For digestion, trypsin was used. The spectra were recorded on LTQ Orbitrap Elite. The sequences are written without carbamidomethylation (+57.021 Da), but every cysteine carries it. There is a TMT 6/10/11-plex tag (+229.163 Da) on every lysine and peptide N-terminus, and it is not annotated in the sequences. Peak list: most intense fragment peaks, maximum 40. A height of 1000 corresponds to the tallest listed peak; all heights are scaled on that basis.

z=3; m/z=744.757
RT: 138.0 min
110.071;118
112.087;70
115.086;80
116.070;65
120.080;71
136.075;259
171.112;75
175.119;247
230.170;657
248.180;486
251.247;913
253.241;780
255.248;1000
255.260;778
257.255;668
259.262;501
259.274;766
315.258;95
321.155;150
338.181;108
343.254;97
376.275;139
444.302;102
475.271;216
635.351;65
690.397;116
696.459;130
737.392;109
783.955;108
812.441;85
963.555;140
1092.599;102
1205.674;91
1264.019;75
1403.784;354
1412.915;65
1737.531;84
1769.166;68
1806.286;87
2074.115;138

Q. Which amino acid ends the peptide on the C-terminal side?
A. Arginine (R)

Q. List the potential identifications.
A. GTSPTRPTLELIAQSLYR
Conf.: 99%
Other candidates: none in contention

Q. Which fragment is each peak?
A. 175.119 [y1], 338.181 [y2], 737.392 [y6], 963.555 [y8], 1092.599 [y9], 1205.674 [y10], 1403.784 [y12], 475.271 [b3], 635.351 [b10(2+)], 783.955 [b13(2+)], 321.155 [y2-NH3], 812.441 [b6-NH3], 112.087 [imm R-NH3], 136.075 [imm Y], 230.170 [whole tag]

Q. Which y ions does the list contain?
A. y1, y2, y6, y8, y9, y10 and y12.